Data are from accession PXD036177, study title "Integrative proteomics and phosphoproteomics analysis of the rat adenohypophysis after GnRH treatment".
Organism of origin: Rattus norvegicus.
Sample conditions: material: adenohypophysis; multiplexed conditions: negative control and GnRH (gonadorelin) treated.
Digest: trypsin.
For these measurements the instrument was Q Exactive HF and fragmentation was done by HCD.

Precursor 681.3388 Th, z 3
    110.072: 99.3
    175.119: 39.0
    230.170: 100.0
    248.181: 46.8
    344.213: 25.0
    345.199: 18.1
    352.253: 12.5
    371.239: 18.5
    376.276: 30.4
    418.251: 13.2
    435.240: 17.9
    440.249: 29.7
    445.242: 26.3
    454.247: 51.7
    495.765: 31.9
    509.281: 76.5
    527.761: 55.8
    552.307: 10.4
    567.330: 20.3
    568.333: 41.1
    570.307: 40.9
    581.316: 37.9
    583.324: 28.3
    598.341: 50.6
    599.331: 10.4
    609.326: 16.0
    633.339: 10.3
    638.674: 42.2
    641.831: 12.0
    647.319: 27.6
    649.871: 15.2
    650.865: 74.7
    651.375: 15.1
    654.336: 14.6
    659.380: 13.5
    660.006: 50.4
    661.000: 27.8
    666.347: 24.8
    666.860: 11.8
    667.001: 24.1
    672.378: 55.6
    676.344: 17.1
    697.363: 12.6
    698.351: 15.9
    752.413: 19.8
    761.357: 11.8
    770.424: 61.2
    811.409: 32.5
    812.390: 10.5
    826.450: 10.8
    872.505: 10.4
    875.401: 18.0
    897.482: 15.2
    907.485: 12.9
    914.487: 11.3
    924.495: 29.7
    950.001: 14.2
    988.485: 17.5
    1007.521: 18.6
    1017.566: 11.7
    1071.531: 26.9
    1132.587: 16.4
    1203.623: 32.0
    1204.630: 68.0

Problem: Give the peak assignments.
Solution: 110.072 = imm. H, 175.119 = y1, 230.170 = tag ion, 344.213 = b1, 371.239 = y3-CH4SO, 435.240 = y3, 445.242 = b6-H2O(2+), 454.247 = b6(2+), 527.761 = b7(2+), 552.307 = b3-H2O, 570.307 = b3, 583.324 = y5-CH4SO, 647.319 = y5, 660.006 = parent-CH4SO(3+), 697.363 = y6-CH4SO, 698.351 = b10(2+), 752.413 = b5-H2O, 761.357 = y6, 770.424 = b5, 811.409 = y7-CH4SO, 875.401 = y7, 907.485 = b6, 924.495 = y8-CH4SO, 988.485 = y8, 1071.531 = y9-CH4SO

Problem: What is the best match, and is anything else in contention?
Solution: [+229.1629]-NPEISHM[+15.9949]LNNPDIM[+15.9949]R
How sure: 99%
Next best: -

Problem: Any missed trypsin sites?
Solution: It has none.

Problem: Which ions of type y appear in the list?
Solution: y1, y3, y5, y6, y7 and y8.